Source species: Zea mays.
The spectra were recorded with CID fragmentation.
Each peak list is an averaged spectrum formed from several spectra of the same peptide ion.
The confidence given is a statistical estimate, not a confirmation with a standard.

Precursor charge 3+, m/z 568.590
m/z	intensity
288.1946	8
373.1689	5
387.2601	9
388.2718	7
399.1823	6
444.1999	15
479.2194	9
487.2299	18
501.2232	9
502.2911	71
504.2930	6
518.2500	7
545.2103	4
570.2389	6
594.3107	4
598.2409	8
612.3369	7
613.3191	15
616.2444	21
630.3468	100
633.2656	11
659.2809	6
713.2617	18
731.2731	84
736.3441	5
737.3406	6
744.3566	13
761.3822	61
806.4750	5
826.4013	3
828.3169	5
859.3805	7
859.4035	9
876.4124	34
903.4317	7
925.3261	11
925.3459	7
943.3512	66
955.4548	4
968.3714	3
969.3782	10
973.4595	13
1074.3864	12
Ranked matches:
1. DKEAGDDPDMQDVLR (confidence 0.99)
Molecular formula: C68H110N20O29S
Explained intensity: 83%
Bond coverage: 11 of 14
Assignments:
ion	m/z
y5	630.3468
b7	731.2731
y4	502.2911
b9	943.3512
y6	761.3822
y7	876.4124
b6	616.2444
y8^2	487.2299
b7-H2O	713.2617
y5-NH3	613.3191
b4	444.1999
y8	973.4595
y6-NH3	744.3566
b10	1074.3864
b5	501.2232
y3	387.2601
b6-H2O	598.2409
y2	288.1946
y5-H2O	612.3369
b9-H2O	925.3459
y7-NH3	859.3805
b3	373.1689
b8	828.3169
y8-H2O	955.4548